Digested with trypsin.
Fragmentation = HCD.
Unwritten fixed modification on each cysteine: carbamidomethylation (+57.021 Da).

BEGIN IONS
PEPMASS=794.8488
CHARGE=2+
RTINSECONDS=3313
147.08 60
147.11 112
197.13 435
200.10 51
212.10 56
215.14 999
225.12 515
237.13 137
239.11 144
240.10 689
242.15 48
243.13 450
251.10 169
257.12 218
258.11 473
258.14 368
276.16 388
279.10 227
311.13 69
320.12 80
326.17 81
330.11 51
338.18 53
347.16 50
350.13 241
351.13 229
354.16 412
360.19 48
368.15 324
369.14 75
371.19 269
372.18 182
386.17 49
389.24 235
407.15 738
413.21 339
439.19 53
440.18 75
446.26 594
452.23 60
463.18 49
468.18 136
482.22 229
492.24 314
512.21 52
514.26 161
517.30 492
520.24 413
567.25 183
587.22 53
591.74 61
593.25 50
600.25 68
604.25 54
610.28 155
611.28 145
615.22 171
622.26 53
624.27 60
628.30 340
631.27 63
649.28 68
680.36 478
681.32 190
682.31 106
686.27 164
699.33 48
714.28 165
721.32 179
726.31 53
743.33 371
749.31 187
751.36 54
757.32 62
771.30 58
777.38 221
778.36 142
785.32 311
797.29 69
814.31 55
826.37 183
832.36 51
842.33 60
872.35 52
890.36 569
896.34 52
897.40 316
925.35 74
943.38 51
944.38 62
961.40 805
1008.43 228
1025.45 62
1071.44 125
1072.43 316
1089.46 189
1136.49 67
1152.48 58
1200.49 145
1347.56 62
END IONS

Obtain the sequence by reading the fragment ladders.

The precursor ion at m/z 794.8488 carries charge 2+, so its neutral mass is 1587.683 Da.

y series | from C-terminus | start H2O + H+ (19.018):
y(n) 276.16: +257.14 = perhaps E + K, or R + T (order unknown)
y(n) 413.21: +137.05 = H
y(n) 514.26: +101.05 = T
y(n) 743.33: +229.07 = perhaps D + N (order unknown)
y(n) 890.36: +147.03 = M(+15.99)
y(n) 1089.46: +199.10 = perhaps A + Q (order unknown)
Final y -> MH+: 499.23 = a gap that this step does not resolve

Starting from a proton (1.007), the b series reads from the N-terminus:
b2 243.13: +242.12 = perhaps E + L/I, or K + N (order unknown)
b3 372.18: +129.05 = E
b5 628.30: +256.12 = tentatively Q + Q
b6 699.33: +71.03 = A
b8 961.40: +262.07 = perhaps D + M(+15.99), or M + M (order unknown)

From b 372.18, y 1089.46 and the neutral mass: 128.06 = Q
From b 628.30, y 1089.46 and the neutral mass: 128.06 = Q
From b 961.40, y 743.33 and the neutral mass: 115.03 = D
From b 961.40, y 514.26 and the neutral mass: 114.04 = N

From these steps alone: <gap 242.12>EQQAM(ox)DNTH<gap 257.14>.

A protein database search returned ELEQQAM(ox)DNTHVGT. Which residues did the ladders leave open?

242.12 Da is EL, whose residues add up to 242.127.
257.14 Da is VGT, whose residues add up to 257.138.
Whole peptide: calculated 1587.684 Da, measured 1587.683.

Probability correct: 99%
Peak annotations:
y3: 276.16
y4: 413.21
y5: 514.26
y7: 743.33
y8: 890.36
y10: 1089.46
b2: 243.13
b3: 372.18
b5: 628.30
b6: 699.33
b8: 961.40
y3-H2O: 258.14
y7-NH3: 726.31
y8-CH4SO: 826.37
y8-H2O: 872.35
y9-CH4SO: 897.40
y10-H2O: 1071.44
y10-NH3: 1072.43
y11-NH3: 1200.49
y11-H2O²⁺: 600.25
y13-H2O²⁺: 721.32
b2-H2O: 225.12
b3-H2O: 354.16
b4-H2O: 482.22
b5-H2O: 610.28
b5-NH3: 611.28
b6-H2O: 681.32
b6-NH3: 682.31
b8-H2O: 943.38
b8-NH3: 944.38
a2: 215.14
int QA: 200.10
int HV: 237.13
int TH: 239.11
int EQ-H2O: 240.10
int QQ: 257.12
int EQ: 258.11
int THV: 338.18
int EQQ-H2O: 368.15
int LEQ: 371.19
int EQQ: 386.17
int NTHV: 452.23
int DNTH: 468.18